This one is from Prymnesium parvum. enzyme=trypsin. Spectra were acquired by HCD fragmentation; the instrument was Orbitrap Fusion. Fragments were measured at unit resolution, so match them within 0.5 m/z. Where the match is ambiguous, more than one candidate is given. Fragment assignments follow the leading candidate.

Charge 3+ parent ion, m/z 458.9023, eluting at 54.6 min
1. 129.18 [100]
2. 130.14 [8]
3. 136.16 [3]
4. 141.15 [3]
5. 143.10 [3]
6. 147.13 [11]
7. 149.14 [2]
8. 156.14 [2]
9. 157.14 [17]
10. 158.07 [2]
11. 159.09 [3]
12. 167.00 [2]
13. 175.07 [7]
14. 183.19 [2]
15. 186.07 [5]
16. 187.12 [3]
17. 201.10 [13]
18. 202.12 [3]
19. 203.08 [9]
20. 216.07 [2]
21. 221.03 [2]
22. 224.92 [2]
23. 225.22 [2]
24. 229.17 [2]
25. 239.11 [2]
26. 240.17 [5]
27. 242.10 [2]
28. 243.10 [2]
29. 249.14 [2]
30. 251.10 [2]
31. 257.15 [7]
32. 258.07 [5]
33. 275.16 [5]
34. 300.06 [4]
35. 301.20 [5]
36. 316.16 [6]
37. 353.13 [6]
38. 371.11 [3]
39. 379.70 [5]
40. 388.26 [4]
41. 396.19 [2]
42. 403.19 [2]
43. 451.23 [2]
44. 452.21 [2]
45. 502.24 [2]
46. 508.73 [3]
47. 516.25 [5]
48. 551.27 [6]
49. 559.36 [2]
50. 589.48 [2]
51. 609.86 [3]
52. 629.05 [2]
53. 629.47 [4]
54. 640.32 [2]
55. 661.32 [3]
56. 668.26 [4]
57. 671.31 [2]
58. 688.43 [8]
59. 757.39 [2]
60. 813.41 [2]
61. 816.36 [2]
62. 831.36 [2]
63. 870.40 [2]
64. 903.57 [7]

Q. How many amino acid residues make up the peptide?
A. Residue count: 12.

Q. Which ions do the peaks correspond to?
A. 147.13 -> y1 | 275.16 -> y2 | 388.26 -> y3 | 688.43 -> y5 | 816.36 -> y6 | 903.57 -> y7 | 452.21 -> y7++ | 609.86 -> y10++ | 157.14 -> b2 | 559.36 -> b6 | 257.15 -> y2-H2O | 129.18 -> a2 or y1-H2O | 136.16 -> Y immonium

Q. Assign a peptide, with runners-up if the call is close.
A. GVSDLSQHYLQK
Chance of being right: 99%
Close rivals: none in contention